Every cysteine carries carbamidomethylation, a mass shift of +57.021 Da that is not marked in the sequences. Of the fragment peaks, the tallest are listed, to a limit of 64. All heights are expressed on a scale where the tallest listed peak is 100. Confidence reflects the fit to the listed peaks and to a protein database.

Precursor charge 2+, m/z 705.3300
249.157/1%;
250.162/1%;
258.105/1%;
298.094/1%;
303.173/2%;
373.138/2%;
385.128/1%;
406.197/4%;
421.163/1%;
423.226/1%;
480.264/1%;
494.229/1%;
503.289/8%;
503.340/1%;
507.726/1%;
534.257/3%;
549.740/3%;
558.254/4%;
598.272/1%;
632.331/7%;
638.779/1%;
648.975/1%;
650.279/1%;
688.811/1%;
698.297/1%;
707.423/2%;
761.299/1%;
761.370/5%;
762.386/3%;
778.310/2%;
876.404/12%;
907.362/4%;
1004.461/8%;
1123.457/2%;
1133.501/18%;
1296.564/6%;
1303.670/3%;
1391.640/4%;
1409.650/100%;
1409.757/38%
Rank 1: IYEQDEEK(+72.02)QR (confidence 90%)
Mods: lactylation on K8
Chemical formula: C59H92N16O24
Monoisotopic mass: 1408.6470 Da
Error: -1.1 ppm
From protein: Glyoxalase domain-containing protein 4 (Glod4, Q9CPV4)
Protein positions: 163-172
Protein's organism: Mus musculus
Neutral mass: 1408.645 Da
Order not shown by the fragments: Q9-R10
Explained peaks:
303.173 y2
503.289 y3
632.331 y4
761.370 y5
876.404 y6
1004.461 y7
1133.501 y8
1296.564 y9
406.197 b3
534.257 b4
778.310 b6
907.362 b7
494.229 y7-NH3++
558.254 y8-H2O++
761.299 b6-NH3
249.157 a2
1409.650 p

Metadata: The material is from Mus musculus. Digestion enzyme: trypsin. Acquired on timsTOF Pro. Fragments with a clear isotope pattern were recalculated as singly charged ions.